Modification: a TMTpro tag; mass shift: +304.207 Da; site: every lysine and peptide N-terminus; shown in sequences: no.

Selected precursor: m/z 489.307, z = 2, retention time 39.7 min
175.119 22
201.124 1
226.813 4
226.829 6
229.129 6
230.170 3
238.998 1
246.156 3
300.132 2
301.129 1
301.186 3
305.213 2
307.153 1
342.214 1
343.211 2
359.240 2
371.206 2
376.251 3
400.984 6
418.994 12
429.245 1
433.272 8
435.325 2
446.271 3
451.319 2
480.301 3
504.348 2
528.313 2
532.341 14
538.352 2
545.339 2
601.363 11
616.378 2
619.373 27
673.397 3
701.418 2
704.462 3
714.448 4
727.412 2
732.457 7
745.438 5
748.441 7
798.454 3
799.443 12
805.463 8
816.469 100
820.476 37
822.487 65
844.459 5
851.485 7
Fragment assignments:
y1 +R	175.119
y2 +A	246.156
y3 +I	359.240
y4 +S	446.271
y5 +V	545.339
y6 +A	616.378
b2 +GA	433.272
b3 +V	532.341
b4 +S	619.373
b5 +I	732.457
y2-NH3	229.129
y3-NH3	342.214
y4-NH3	429.245
y5-NH3	528.313
b4-H2O	601.363
b5-H2O	714.448
a3	504.348
a5	704.462
precursor-H2O^2	480.301
intact tag	305.213
Ranked matches:
1. GAVSIAR - secure, 99%
Monoisotopic mass: 976.5990 Da
Explained intensity: 29%
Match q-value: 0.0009
Measured neutral mass: 976.599 Da

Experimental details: The digest was prepared with trypsin. Instrument for these spectra: Orbitrap Fusion Lumos.